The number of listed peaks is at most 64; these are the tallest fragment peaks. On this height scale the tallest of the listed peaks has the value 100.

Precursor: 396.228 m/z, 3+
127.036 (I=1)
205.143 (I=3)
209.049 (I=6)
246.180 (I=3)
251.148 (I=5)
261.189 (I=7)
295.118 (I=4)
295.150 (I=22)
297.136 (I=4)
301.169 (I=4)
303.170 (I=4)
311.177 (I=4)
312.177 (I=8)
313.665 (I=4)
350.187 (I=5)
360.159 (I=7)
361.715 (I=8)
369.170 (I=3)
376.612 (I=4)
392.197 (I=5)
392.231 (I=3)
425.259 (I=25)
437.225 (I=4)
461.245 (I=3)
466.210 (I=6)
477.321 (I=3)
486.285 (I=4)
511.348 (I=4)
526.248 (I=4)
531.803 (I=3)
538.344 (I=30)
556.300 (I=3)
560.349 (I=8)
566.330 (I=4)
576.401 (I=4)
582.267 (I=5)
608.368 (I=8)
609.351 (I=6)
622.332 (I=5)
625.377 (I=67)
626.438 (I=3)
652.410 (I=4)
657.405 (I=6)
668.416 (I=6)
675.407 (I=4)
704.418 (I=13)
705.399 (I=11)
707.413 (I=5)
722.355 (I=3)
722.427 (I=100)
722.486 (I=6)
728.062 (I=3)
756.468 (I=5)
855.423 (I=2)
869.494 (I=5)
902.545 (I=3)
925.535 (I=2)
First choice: LGFFPSIIHR
Certainty: secure
Mods: none; Chemical formula: C58H87N15O12; Explained intensity: 61%; Backbone bonds with an ion: 6 of 9; Observed mass: 1185.662 Da; Cleavage: one end was not made by the enzyme; Residues the ladder does not order: L1-F3, H9-R10
Matched peaks:
- 722.427: y6+
- 625.377: y5+
- 538.344: y4+
- 425.259: y3+
- 295.150: y2-NH3+
- 704.418: y6-H2O+
- 705.399: y6-NH3+
- 312.177: y2+
- 361.715: y6++
- 869.494: y7+
- 392.197: internal-FFP
- 251.148: internal-IH

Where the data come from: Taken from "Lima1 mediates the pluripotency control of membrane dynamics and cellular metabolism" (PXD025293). Taxon: Mus musculus. Proximity-biotinylated lysates (1 mg) digested with LysC/trypsin; biotinylated peptides enriched with anti-biotin antibody beads; C18 Stage tips; nanoElute C18 90 min gradient; timsTOF Pro positive mode PASEF. Sample conditions: treatment: proximity-dependent biotinylation of Lima1 interactors; extract: anti-biotin antibody enrichment of biotinylated peptides. The peptides come from proteins digested with trypsin. The spectra were recorded on timsTOF Pro. These are deconvoluted peaks, so an ion of higher charge, the precursor included, can appear at its 1+ m/z.